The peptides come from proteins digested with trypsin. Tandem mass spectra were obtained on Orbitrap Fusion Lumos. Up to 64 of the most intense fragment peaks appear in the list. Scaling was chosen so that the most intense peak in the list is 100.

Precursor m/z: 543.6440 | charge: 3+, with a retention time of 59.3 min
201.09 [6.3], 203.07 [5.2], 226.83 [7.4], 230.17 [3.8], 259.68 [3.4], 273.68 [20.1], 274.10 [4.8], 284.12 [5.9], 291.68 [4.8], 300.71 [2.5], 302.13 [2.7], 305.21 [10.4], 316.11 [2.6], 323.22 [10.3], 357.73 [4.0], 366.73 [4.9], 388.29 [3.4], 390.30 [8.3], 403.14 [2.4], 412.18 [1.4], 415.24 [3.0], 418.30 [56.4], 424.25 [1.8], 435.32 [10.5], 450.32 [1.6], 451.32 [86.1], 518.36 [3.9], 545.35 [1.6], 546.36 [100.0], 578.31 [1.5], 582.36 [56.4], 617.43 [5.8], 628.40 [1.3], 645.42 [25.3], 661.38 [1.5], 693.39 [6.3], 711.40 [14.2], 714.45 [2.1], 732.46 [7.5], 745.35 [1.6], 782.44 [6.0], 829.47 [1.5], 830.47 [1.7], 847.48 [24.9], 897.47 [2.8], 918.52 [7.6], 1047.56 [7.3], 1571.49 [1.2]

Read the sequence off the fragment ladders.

The precursor ion (m/z 543.6440, charge 3+) has a neutral mass of 1627.910 Da.

The y series goes from the C-terminus, and its starting value is water plus a proton (19.018):
y1 451.32: +432.30 = K(+304.21)
y2 582.36: +131.04 = M
y3 711.40: +129.04 = E
y4 782.44: +71.04 = A
y5 897.47: +115.03 = D
Taking the last y ion from MH+ leaves 731.45 = residues not identified by this step

For the b series, read from the N-terminus and start from a proton (1.007):
b1 418.30: +417.29 = L/I with the terminal +304.21
b2 546.36: +128.06 = Q
b3 645.42: +99.06 = V
b4 732.46: +87.04 = S
b5 847.48: +115.02 = D
b6 918.52: +71.04 = A
b7 1047.56: +129.04 = E
Step from the final b ion to the whole peptide (MH+ - H2O): 563.35 = a gap (could be K(+304.21) + M, in either order)

With a calculated mass of 1627.910 Da, [TMTpro]-IQVSDAEMK[TMTpro] is the matched peptide. Note that the steps do not separate L from I.

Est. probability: 0.99
Labelled peaks: 451.32 [y1], 582.36 [y2], 291.68 [y2²⁺], 711.40 [y3], 782.44 [y4], 897.47 [y5], 418.30 [b1], 546.36 [b2], 645.42 [b3], 732.46 [b4], 847.48 [b5], 918.52 [b6], 1047.56 [b7], 693.39 [y3-H2O], 628.40 [b3-NH3], 714.45 [b4-H2O], 829.47 [b5-H2O], 390.30 [a1], 518.36 [a2], 617.43 [a3], 201.09 [AE internal], 203.07 [SD internal], 274.10 [SDA internal], 284.12 [VSD-H2O internal], 302.13 [VSD internal], 316.11 [DAE internal], 403.14 [SDAE internal], 305.21 [intact tag]